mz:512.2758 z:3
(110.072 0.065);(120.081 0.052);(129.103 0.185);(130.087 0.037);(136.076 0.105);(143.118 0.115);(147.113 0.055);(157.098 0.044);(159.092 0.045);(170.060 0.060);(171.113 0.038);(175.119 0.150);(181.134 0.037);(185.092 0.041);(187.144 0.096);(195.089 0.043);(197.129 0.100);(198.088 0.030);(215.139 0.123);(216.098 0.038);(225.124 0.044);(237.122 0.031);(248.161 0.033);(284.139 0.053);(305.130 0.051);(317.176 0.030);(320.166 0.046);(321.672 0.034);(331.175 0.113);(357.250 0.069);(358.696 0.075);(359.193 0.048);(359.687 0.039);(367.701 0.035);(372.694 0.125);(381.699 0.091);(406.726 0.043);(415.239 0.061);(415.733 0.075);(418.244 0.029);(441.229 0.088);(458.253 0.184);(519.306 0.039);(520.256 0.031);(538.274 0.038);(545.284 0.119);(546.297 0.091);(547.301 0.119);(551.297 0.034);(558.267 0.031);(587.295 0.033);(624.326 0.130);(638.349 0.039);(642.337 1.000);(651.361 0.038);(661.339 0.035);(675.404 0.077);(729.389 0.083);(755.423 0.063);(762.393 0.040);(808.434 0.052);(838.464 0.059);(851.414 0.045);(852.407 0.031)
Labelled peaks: 175.119 is y1 +R; 458.253 is y3 +PW; 545.284 is y4 +S; 642.337 is y5 +P; 321.672 is y5^2; 755.423 is y6 +L; 441.229 is y3-17; 624.326 is y5-18; 838.464 is y7-18; 225.124 is b2-18; 547.301 is b5-18; 661.339 is b6-18; 331.175 is b6-18^2; 762.393 is b7-18; 381.699 is b7-18^2; 215.139 is a2; 157.098 is internal-PS-28; 185.092 is internal-PS; 195.089 is internal-GH; 198.088 is internal-NT-18; 216.098 is internal-NT; 284.139 is internal-PW; 110.072 is immonium H; 159.092 is immonium W
Candidate peptides:
#1 ELKGHNTLPSPWR: 0.90
Mods: none | Theoretical neutral mass: 1533.8052 Da | Precursor error: +0.2 ppm | Intensity explained: 54% | Bonds covered: 5 of 12 | Protein: Glutamine--tRNA ligase (QARS1, P47897) | Organism: Homo sapiens | Measured neutral mass: 1533.806 Da

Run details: The sample was taken from Homo sapiens. Fragmentation by HCD.